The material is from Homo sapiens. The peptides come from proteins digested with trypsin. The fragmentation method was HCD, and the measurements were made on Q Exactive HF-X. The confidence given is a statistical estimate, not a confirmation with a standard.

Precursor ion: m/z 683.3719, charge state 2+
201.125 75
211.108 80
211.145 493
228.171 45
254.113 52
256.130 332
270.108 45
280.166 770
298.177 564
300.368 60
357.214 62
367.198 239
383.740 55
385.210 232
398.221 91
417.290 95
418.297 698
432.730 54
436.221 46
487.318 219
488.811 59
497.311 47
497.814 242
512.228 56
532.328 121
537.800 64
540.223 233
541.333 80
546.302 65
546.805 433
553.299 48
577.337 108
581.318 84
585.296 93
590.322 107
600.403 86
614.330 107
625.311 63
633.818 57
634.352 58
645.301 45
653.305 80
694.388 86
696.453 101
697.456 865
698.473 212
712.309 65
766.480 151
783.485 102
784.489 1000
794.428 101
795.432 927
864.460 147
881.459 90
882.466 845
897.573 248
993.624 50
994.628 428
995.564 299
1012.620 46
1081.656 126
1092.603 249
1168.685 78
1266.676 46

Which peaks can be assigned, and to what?
418.30 = y4 | 585.30 = y5 | 795.43 = y7 | 398.22 = y7++ | 882.47 = y8 | 1092.60 = y10 | 546.81 = y10++ | 590.32 = y11++ | 1266.68 = y12 | 487.32 = y5-H3PO4 | 600.40 = y6-H3PO4 | 697.46 = y7-H3PO4 | 784.49 = y8-H3PO4 | 864.46 = y8-H2O | 432.73 = y8-H2O++ | 897.57 = y9-H3PO4 | 994.63 = y10-H3PO4 | 497.81 = y10-H3PO4++ | 537.80 = y10-H2O++ | 1081.66 = y11-H3PO4 | 541.33 = y11-H3PO4++ | 581.32 = y11-H2O++ | 1168.69 = y12-H3PO4 | 256.13 = b3-H2O | 553.30 = b6-H2O | 201.13 = int LS | 211.15 = int PL | 280.17 = int SPL-H2O | 298.18 = int SPL | 385.21 = int SSPL | 645.30 = int PLS[+79.9663]PGI

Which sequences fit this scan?
#1 VSSPLSPLS[+79.9663]PGIK[+4.0251] (prob. 99%)

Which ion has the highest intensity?
At m/z 784.489: y8-H3PO4, corresponding to the last 8 residues (SPLSPGIK), charge 1+ after loss of phosphoric acid.